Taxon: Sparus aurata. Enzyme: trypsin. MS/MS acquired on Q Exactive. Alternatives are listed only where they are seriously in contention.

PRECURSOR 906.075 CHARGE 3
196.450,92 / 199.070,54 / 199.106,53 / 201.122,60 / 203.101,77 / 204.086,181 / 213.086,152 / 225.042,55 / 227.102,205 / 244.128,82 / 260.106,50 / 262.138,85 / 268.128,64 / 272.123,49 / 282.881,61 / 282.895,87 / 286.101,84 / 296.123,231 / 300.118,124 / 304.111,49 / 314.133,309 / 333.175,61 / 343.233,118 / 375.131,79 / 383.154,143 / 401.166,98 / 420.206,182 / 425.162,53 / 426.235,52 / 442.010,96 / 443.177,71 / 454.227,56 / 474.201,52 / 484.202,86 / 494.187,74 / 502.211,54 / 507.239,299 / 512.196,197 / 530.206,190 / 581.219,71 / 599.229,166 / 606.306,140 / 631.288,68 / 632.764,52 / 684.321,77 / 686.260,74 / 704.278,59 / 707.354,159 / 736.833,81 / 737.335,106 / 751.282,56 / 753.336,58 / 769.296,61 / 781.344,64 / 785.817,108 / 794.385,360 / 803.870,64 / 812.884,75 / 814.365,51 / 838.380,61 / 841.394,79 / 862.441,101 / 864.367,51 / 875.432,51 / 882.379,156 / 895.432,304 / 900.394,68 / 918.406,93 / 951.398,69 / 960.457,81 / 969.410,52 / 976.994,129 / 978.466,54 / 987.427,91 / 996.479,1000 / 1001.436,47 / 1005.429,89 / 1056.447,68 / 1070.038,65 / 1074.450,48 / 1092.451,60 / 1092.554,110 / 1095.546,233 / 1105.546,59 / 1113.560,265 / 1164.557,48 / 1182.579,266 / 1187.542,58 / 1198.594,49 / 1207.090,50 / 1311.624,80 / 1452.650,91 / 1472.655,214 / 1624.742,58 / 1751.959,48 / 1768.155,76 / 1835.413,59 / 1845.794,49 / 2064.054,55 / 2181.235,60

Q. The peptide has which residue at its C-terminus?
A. Lysine, i.e. K.

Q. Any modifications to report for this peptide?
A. Modifications to report: none.

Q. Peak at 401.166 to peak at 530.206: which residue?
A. The observed gap, 129.040, agrees with the residue mass of glutamate (E), 129.043.

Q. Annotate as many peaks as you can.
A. y2 = 262.138, y3 = 333.175, y4 = 420.206, y5 = 507.239, y6 = 606.306, y7 = 707.354, y8 = 794.385, y9 = 895.432, y10 = 996.479, y11 = 1095.546, y12 = 1182.579, y13 = 1311.624, y16 = 1624.742, y16(2+) = 812.884, b3 = 304.111, b4 = 401.166, b5 = 530.206, b9 = 918.406, b10 = 1005.429, y2-H2O = 244.128, y10-H2O = 978.466, y12-H2O = 1164.557, y16-H2O(2+) = 803.870, b2-H2O = 199.070, b3-H2O = 286.101, b4-H2O = 383.154, b5-H2O = 512.196, b6-H2O = 599.229, b7-H2O = 686.260, b10-H2O = 987.427, b11-H2O = 1074.450, a5 = 502.211, precursor-NH3(3+) = 900.394, PE-CO internal = 199.106, LS internal = 201.122, TT internal = 203.101, PD internal = 213.086, PE internal = 227.102, SSP internal = 272.123, SPE-H2O internal = 296.123, SPD internal = 300.118, SPE internal = 314.133, PDTE internal = 443.177

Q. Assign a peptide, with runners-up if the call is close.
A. ESSPESSTLSSPDTESVTTSTVSSADK
Confidence: secure
Other contenders: n/a